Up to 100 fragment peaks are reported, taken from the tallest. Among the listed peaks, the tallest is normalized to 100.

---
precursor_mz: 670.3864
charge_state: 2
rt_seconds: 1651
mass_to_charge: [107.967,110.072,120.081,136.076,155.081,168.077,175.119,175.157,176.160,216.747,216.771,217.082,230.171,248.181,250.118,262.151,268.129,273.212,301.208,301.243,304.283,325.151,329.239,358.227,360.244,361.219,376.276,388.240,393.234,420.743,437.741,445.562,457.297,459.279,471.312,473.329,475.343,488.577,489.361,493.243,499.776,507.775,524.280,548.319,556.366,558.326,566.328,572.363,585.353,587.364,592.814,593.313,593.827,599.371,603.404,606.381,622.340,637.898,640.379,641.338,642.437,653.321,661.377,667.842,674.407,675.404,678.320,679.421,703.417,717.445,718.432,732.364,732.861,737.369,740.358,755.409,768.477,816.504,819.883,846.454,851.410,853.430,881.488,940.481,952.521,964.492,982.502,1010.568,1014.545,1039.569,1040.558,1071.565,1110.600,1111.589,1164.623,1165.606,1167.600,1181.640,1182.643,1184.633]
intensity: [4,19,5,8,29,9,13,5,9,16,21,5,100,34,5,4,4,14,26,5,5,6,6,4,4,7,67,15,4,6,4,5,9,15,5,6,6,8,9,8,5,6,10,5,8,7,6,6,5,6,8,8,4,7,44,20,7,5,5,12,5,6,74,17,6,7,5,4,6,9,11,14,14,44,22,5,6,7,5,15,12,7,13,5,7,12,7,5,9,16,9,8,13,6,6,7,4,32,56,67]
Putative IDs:
- (+229.16)-ASAYN(+0.98)NLK(+229.16): 0.99
Modifications: a TMT 6/10/11-plex tag on the N-terminus, deamidation on N5 and a TMT 6/10/11-plex tag on K8; Formula: C54[13C]8H100N12[15N]2O18; Intensity explained: 38%; Observed mass: 1338.758 Da; Order not fixed by the main ion series: none
Annotation:
y1 376.28
y2 489.36
y3 603.40
y4 718.43
y5 881.49
y7 1039.57
b1 301.21
b2 388.24
b3 459.28
b4 622.34
b5 737.37
b6 851.41
b7 964.49
a1 273.21
a2 360.24
parent-H2O++ 661.38
Imm-Y 136.08
intact tag 230.17

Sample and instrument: organism=Rattus norvegicus. Experimental condition: material: adenohypophysis; multiplexed conditions: negative control and GnRH (gonadorelin) treated. The peptides result from digestion with trypsin. The measurements used Q Exactive HF as the mass spectrometer and HCD for fragmentation.